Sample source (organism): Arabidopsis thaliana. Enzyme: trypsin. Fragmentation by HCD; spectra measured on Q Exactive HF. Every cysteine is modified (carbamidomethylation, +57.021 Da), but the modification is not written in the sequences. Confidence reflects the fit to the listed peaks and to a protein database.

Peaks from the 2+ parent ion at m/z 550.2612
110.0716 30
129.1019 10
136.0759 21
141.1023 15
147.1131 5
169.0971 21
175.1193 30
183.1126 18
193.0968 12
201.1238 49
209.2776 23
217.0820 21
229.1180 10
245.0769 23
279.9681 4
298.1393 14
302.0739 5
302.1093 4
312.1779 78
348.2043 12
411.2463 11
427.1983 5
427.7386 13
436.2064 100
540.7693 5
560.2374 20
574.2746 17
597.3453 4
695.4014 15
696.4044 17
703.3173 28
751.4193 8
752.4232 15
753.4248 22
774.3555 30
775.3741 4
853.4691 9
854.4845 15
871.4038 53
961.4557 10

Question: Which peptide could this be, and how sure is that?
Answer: EVPAEFDHR
Probability: 0.99
Runners-up: none close

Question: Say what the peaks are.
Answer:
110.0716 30 H immonium
129.1019 10 ?
136.0759 21 ?
141.1023 15 internal-PA-CO
147.1131 5 ?
169.0971 21 internal-PA
175.1193 30 y1
183.1126 18 ?
193.0968 12 ?
201.1238 49 a2
209.2776 23 ?
217.0820 21 ?
229.1180 10 b2
245.0769 23 ?
279.9681 4 ?
298.1393 14 internal-PAE
302.0739 5 ?
302.1093 4 ?
312.1779 78 y2
348.2043 12 ?
411.2463 11 ?
427.1983 5 ?
427.7386 13 ?
436.2064 100 y7(2+)
540.7693 5 ?
560.2374 20 internal-PAEFD
574.2746 17 y4
597.3453 4 ?
695.4014 15 ?
696.4044 17 ?
703.3173 28 y5
751.4193 8 ?
752.4232 15 ?
753.4248 22 ?
774.3555 30 y6
775.3741 4 ?
853.4691 9 ?
854.4845 15 ?
871.4038 53 y7
961.4557 10 ?